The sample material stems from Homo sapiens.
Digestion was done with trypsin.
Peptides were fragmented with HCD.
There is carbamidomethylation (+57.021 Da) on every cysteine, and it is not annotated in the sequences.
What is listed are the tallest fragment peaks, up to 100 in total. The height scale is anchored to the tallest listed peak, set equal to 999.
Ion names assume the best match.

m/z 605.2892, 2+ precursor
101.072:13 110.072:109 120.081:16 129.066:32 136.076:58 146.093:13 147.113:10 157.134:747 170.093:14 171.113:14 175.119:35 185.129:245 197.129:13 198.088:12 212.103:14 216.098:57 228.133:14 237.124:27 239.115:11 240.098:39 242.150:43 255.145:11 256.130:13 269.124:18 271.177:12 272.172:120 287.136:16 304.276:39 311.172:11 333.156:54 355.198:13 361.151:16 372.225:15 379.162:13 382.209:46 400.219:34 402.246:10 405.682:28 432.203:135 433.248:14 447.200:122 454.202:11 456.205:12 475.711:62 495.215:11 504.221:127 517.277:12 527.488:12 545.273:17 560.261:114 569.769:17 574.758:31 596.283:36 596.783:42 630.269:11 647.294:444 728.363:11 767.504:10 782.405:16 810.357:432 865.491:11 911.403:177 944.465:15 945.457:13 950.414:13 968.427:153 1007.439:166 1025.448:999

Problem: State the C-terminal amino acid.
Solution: Arginine, written R.

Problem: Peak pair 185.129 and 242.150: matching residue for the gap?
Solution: They sit 57.021 apart, and that matches glycine (G) (residue mass 57.021).

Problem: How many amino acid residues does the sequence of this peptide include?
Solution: 11 residues.

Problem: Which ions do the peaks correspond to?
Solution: 1025.448 y9; 157.134 a2; 647.294 y5; 810.357 y6; 185.129 b2; 911.403 y7; 1007.439 y9-H2O; 968.427 y8; 432.203 y3; 504.221 y9-H2O 2+; 447.200 y7-H2O 2+; 272.172 y2; 560.261 y4; 475.711 y8-H2O 2+; 136.076 immonium Y; 216.098 int(SQ); 382.209 b5-H2O; 242.150 b3; 596.783 parent-H2O 2+ 13C; 596.283 parent-H2O 2+; 175.119 y1; 400.219 b5; 405.682 y6 2+; 569.769 y10 2+; 545.273 b6-H2O; 361.151 int(YSQ-H2O); 372.225 a5; 228.133 int(LGG); 171.113 int(LG); 950.414 y8-H2O; 379.162 int(YSQ); 101.072 immonium Q; 198.088 int(SQ-H2O); 456.205 y7 2+; 630.269 y5-NH3; 255.145 y2-NH3

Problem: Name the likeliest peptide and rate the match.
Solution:
  ALGGTYSQCPR 99%

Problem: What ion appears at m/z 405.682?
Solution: m/z 405.682 is labelled y6 2+, which refers to the last 6 residues (YSQCPR), charge 2+.

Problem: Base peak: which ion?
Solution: The annotation at m/z 1025.448 is y9, which stands for the last 9 residues (GGTYSQCPR), charge 1+.